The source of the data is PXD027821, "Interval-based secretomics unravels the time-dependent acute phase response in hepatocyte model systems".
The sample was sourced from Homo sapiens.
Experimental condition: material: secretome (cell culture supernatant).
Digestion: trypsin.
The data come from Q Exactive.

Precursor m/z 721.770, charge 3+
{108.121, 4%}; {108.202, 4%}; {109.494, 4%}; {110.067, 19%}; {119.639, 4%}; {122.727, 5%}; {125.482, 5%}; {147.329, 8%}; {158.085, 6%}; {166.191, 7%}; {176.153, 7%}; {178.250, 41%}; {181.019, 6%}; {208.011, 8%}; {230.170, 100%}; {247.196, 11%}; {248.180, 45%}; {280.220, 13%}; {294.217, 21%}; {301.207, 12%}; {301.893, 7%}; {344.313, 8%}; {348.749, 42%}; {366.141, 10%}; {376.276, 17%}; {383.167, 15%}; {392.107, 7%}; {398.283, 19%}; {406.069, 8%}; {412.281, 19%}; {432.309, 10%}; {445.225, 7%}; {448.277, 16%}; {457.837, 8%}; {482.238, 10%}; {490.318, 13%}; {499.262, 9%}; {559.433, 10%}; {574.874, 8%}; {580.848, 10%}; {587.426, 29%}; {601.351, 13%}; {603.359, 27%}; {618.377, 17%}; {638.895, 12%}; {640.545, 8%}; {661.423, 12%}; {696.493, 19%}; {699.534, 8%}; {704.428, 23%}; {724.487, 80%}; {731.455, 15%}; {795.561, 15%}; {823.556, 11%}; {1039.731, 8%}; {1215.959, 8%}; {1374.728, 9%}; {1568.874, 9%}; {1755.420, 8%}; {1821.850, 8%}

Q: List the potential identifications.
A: (+229.16)-K(+229.16)HVPGGGNVQIQNK(+229.16) (99%)

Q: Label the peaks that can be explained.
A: {"tag ion": 230.170, "b1++": 294.217, "y1": 376.276, "int. PGGGN": 383.167, "b3++": 412.281, "int. PGGGNV": 482.238, "y2": 490.318, "a1": 559.433, "b1": 587.426, "y3-NH3": 601.351, "b8++": 603.359, "y3": 618.377, "a2": 696.493, "b2": 724.487, "y4": 731.455, "a3": 795.561, "b3": 823.556}